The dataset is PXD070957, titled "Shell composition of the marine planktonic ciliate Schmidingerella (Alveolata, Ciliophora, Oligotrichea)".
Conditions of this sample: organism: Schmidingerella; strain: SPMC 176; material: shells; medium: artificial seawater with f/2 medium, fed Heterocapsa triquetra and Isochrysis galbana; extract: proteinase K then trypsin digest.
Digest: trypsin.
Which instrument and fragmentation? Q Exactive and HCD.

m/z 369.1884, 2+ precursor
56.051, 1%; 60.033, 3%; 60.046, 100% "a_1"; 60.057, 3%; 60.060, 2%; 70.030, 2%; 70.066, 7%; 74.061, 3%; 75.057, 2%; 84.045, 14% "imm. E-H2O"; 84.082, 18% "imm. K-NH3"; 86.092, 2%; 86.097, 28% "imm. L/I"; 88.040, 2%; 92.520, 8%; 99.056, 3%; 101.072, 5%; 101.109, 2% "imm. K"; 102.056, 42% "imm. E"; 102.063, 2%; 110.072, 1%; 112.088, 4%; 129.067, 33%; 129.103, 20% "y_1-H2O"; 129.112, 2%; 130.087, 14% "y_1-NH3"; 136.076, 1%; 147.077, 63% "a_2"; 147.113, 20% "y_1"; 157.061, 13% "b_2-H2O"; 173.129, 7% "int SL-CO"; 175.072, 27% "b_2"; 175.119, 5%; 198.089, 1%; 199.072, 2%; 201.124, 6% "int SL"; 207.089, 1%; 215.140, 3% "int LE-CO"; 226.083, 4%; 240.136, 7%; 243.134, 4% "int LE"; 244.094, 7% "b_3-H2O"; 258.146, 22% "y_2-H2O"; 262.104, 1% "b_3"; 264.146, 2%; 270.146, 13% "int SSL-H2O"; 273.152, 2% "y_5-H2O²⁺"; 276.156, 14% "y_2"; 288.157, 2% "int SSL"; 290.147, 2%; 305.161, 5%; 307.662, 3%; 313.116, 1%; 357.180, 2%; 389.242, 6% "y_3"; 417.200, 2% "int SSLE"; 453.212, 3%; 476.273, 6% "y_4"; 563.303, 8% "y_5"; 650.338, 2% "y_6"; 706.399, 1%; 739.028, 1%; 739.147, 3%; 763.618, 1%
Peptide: SSSSLEK
Match probability: 0.99
Alternatives: none
PTMs: none; Calculated mass: 736.3603 Da; Share of listed intensity explained: 78%; Bond coverage: 6 of 6; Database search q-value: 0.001; Precursor neutral mass: 736.362 Da; Stretches of unproven order: none